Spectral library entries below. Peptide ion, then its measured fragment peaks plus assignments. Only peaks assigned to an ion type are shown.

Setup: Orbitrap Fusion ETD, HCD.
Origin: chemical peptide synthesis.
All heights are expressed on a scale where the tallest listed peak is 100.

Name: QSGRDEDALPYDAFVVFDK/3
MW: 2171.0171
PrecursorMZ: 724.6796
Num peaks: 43
120.081 8 immonium F
129.102 4 y1-H2O
136.076 5 immonium Y
147.113 8 y1
211.145 8 int(LP)
233.128 43 int(PY-CO)
261.123 15 int(PY)
262.140 13 y2
318.183 4 int(AFV)
334.139 6 int(DAF)
376.150 41 int(PYD)
385.656 20 b7-H2O^2
394.662 10 b7^2
409.207 25 y3
416.184 5 int(SGRD)
421.175 24 b8-H2O^2
430.180 23 b8^2
433.208 10 int(DAFV)
447.186 16 int(PYDA)
477.718 8 b9-H2O^2
486.721 5 b9^2
508.276 27 y4
527.223 4 b5-NH3
594.256 18 int(PYDAF)
600.800 76 y10^2
607.345 14 y5
693.323 21 int(PYDAFV)
754.412 22 y6
770.310 8 b7-H2O
771.290 24 b7-NH3
788.317 45 b7
825.452 21 y7
841.345 11 b8-H2O
842.327 30 b8-NH3
859.353 99 b8
940.475 59 y8
944.442 35 a9
954.427 13 b9-H2O
955.416 27 b9-NH3
956.407 12 b9-NH3 M+1
972.437 100 b9
1103.542 33 y9
1200.594 78 y10
Estimated probability: 0.99

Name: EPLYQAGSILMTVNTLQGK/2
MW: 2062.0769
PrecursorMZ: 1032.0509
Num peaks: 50
129.102 11 y1-H2O
136.076 86 immonium Y
183.149 11 int(PL-CO)
199.108 18 a2
204.134 36 y2
209.093 16 b2-H2O
211.143 17 int(PL)
216.097 10 int(NT)
227.104 15 b2
242.149 11 int(LQ)
249.160 41 int(LY-CO)
277.155 14 int(LY)
292.129 54 int(YQ)
314.181 18 y3-H2O
315.165 29 y3-NH3
322.176 25 b3-H2O
332.192 49 y3
340.185 29 b3
363.167 11 int(YQA)
374.206 14 int(PLY)
405.212 28 int(LYQ)
445.278 31 y4
457.244 100 int(NTLQ)
475.257 14 a4
485.239 76 b4-H2O
502.265 49 int(PLYQ)
503.254 34 b4
546.325 32 y5
573.304 17 int(PLYQA)
613.298 69 b5-H2O
631.312 23 b5
643.335 16 y6-NH3
660.368 81 y6
684.334 74 b6-H2O
702.347 20 b6
741.351 23 b7-H2O
759.442 32 y7
828.387 14 b8-H2O
860.485 62 y8
941.472 12 b9-H2O
991.522 66 y9
1104.608 86 y10
1217.688 32 y11
1304.726 22 y12
1344.721 12 y13-NH3
1361.745 74 y13
1432.777 72 y14
1543.824 17 y15-NH3
1560.832 14 y15
1561.844 25 y15 M+1
Estimated probability: 0.99

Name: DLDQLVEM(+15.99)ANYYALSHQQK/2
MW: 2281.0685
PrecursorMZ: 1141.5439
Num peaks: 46
201.123 43 a2
229.118 57 b2
242.150 8 int(QL)
244.092 55 int(DQ)
258.145 7 y2-NH3
266.125 6 int(HQ)
344.143 49 b3
353.154 6 int(SHQ)
357.174 37 int(LDQ)
385.221 14 y3-H2O
386.205 17 y3-NH3
403.230 17 y3
444.212 7 a4
455.182 6 b4-NH3
456.247 8 int(DQLV)
470.257 6 int(LDQL)
472.203 100 b4
481.217 5 int(SHQQ)
540.286 70 y4
557.291 31 a5
567.278 5 b5-H2O
568.265 20 b5-NH3
585.288 91 b5
610.295 7 y5-NH3
627.320 81 y5
666.340 7 b6-H2O
684.354 27 b6
740.405 41 y6
794.403 5 y7-NH3
811.444 67 y7
813.401 7 b7
849.398 6 y14^2
961.447 15 y16-NH3^2
974.498 42 y8
1109.531 9 parent-CH4SO^2
1137.562 28 y9
1234.573 6 y10-NH3
1251.600 34 y10
1308.559 6 b11
1322.646 37 y11
1405.681 23 y12-CH4SO
1469.686 23 y12
1534.725 27 y13-CH4SO
1598.718 20 y13
1599.724 31 y13 M+1
1633.802 22 y14-CH4SO
Estimated probability: 0.99

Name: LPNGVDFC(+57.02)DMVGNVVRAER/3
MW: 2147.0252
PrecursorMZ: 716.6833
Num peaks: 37
120.080 4 immonium F
172.071 3 int(NG)
175.119 11 y1
183.149 14 a2
184.108 4 int(PN-CO)
211.144 10 b2
212.103 16 int(PN)
269.124 11 int(PNG)
271.140 3 int(NGV)
325.186 3 b3
368.195 7 int(PNGV)
375.196 2 y3
382.209 5 b4
450.753 4 y8^2
453.281 6 a5
481.276 5 b5
483.221 7 int(PNGVD)
500.289 2 y9^2
565.809 30 y10^2
596.306 3 b6
613.347 2 y5-NH3
623.320 10 y11^2
678.987 90 y18^3
703.337 29 y12^2
710.676 5 parent-H2O^3
711.008 15 parent-NH3^3
776.870 58 y13^2
825.864 4 y14-NH3^2
826.380 3 y14-NH3^2 M+1
834.385 100 y14^2
883.917 19 y15^2
912.430 67 y16^2
960.943 13 y17-NH3^2
969.453 84 y17^2
982.544 3 y9-NH3
1009.465 6 y18-NH3^2
1017.979 21 y18^2
Estimated probability: 0.99

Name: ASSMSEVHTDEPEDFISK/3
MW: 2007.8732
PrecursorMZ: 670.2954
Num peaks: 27
104.053 12 immonium M
110.071 46 immonium H
120.081 62 immonium F
129.102 59 y1-H2O
131.081 47 a2
147.113 54 y1
159.076 45 b2
201.124 33 int(IS)
228.098 50 b3-H2O
229.120 15 int(EV)
234.145 56 y2
418.215 35 y7^2
650.300 33 y11-H2O^2
659.303 54 y11^2
699.835 13 y12-H2O^2
708.836 14 y12^2
773.360 13 y13^2
807.875 48 y14-H2O^2
816.870 100 y14^2
835.421 61 y7
882.399 39 y15^2
916.907 26 y16-H2O^2
925.911 94 y16^2
969.442 37 y17^2
1079.488 17 y9
1180.541 39 y10
1317.588 34 y11
Estimated probability: 0.90

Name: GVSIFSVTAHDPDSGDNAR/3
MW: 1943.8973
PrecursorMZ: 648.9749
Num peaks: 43
110.071 6 immonium H
120.081 10 immonium F
129.102 40 a2
157.097 17 b2
173.128 24 int(SI-CO)
175.119 3 y1
201.123 8 int(SI)
209.103 2 int(AH)
226.118 14 b3-H2O
233.165 5 int(IF-CO)
235.107 3 int(FS)
244.129 17 b3
253.093 8 int(HD)
261.158 3 int(IF)
324.130 3 int(AHD)
329.217 3 a4
339.202 11 b4-H2O
348.192 3 int(SIF)
357.214 2 b4
360.199 10 y3
425.177 5 int(TAHD)
435.222 3 int(SIFS)
532.249 3 y5
542.226 20 y10^2
577.742 9 y11^2
619.277 18 y6
628.268 21 y12^2
642.971 3 parent-H2O^3
677.802 16 y13^2
712.310 4 y14-H2O^2
721.318 44 y14^2
734.299 3 y7
785.847 11 y15-H2O^2
794.853 100 y15^2
831.359 69 y8
851.395 13 y16^2
885.907 4 b18^2
886.396 3 y17-NH3^2
894.910 49 y17^2
946.386 22 y9
1083.442 17 y10
1154.480 8 y11
1255.529 9 y12
Estimated probability: 0.99